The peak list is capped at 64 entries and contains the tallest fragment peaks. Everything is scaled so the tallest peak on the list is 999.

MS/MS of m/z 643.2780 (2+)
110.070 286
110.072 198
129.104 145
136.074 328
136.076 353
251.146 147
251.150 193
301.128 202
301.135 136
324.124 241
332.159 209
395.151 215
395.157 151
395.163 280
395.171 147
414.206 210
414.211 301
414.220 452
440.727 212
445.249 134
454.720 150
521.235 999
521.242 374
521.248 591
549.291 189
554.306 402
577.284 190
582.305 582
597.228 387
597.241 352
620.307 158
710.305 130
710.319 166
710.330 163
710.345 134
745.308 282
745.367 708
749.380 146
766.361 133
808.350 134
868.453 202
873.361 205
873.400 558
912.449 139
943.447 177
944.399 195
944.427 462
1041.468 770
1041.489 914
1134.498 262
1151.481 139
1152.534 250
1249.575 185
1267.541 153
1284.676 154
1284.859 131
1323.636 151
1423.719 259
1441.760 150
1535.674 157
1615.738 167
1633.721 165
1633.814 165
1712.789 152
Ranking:
- EDPAYLHYYD, probability 99%
Mods: none | Elemental formula: C60H76N12O20 | Precursor mass error: +9.0 ppm | Backbone bonds with an ion: 6 of 9 | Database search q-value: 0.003 | Observed mass: 1284.541 Da | Residues the ladder does not order: E1-D2, H7-Y9
Fragment annotation:
110.072 → immonium H
136.076 → immonium Y
324.124 → b3-H2O
332.159 → PAY internal
395.157 → b4-H2O
414.211 → YLH internal
445.249 → PAYL internal
521.235 → y8^2
577.284 → YLHY internal
582.305 → PAYLH internal
597.228 → y4
710.319 → y5
745.367 → PAYLHY internal
808.350 → b7-H2O
873.361 → y6
944.427 → y7
1041.468 → y8
1134.498 → b9-H2O
1152.534 → b9

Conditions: The sample is from Homo sapiens. The sample: run type: fraction series; strain: IHW09061; material: HLA-homozygous B lymphoblastoid cells; medium: RPMI with 15% fetal bovine serum and sodium pyruvate; extract: HLA-DQ-bound peptides (SPVL3 antibody affinity eluate); fraction: RP-HPLC fraction 20. No protease was used to prepare these peptides. Instrument | TripleTOF 5600.